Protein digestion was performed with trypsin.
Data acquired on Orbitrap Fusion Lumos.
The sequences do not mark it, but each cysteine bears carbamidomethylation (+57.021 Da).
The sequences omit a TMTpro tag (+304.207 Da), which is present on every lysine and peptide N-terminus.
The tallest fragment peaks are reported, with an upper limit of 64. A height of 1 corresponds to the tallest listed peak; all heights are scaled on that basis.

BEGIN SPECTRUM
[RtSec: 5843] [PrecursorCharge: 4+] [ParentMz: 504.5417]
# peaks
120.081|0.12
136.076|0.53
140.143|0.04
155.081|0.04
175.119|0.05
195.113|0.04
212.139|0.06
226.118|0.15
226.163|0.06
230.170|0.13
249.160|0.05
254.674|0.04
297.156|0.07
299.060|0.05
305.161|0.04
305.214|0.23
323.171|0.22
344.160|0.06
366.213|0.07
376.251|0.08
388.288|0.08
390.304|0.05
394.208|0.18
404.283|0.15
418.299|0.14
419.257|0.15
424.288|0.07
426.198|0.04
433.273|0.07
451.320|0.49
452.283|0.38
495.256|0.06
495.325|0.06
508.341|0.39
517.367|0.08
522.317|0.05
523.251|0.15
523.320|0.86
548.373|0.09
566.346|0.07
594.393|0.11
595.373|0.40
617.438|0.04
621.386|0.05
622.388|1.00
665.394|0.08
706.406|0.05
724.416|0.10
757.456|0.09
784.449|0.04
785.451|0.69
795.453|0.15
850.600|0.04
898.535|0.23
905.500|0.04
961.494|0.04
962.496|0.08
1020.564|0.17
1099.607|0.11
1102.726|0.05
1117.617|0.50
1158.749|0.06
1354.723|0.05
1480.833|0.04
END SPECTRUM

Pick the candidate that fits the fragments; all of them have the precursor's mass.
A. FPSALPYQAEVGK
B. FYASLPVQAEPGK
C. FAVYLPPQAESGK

C, namely FAVYLPPQAESGK.

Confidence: firm, 99%
Peak labels: y1 451.320, y1 2+ 226.163, y2 508.341, y2 2+ 254.674, y3 595.373, y4 724.416, y5 795.453, y7 1020.564, y8 1117.617, b1 452.283, b2 523.320, b3 622.388, b4 785.451, b5 898.535, y4-H2O 706.406, y6-H2O 905.500, y8-H2O 1099.607, a1 424.288, a2 495.325, a3 594.393, a4 757.456, int. PP 195.113, int. PQ 226.118, int. PQA 297.156, int. PPQ 323.171, int. PPQA 394.208, int. PQAE 426.198, int. PPQAE 523.251, imm(F) 120.081, imm(Y) 136.076, whole tag 305.214